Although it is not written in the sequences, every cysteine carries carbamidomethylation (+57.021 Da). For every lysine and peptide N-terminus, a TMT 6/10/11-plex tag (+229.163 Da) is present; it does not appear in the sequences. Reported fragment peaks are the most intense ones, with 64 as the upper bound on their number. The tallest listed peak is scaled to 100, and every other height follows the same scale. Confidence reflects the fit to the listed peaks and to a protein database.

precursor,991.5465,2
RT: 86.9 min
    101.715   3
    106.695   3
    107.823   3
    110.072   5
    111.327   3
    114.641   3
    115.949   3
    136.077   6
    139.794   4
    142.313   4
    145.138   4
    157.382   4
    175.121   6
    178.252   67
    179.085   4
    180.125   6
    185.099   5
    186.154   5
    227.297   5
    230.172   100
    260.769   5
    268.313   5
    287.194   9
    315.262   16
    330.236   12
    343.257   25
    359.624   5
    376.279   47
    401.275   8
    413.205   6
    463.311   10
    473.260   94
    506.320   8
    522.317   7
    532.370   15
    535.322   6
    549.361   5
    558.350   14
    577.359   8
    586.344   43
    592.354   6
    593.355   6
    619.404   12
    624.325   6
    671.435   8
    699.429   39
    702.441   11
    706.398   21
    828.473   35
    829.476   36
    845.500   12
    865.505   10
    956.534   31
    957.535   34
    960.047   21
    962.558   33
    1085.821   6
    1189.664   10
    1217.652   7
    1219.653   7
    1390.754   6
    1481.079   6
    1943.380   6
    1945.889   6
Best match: GADLLEQPYM(ox)SGVK
Confidence: very high, 99%
Calculated mass: 1981.0596 Da
Protein match: Superfamily I DNA/RNA helicase (Dhaf_0634, B8FV53)
Residues: 19-32
Measured neutral mass: 1981.078 Da
Peaks accounted for: 136.077 = imm(Y) | 230.172 = cleaved tag | 287.194 = b1 | 330.236 = a2 | 376.279 = y1 | 473.260 = b3 | 532.370 = y3 | 558.350 = a4 | 586.344 = b4 | 619.404 = y4 | 671.435 = a5 | 699.429 = b5 | 702.441 = y5-CH4SO | 828.473 = b6 | 829.476 = b6 13C | 865.505 = y6-CH4SO | 956.534 = b7 | 957.535 = b7 13C | 962.558 = y7-CH4SO

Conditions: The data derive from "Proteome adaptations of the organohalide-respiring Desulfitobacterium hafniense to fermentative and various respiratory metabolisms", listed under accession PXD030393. The biological source of the sample is Desulfitobacterium hafniense DCB-2. Sample conditions: strain: DCB-2; material: cells; extract: OFF-Gel peptide fraction; fraction: 02. The digesting enzyme was trypsin. Instrument: Orbitrap Fusion Lumos; fragmentation: HCD.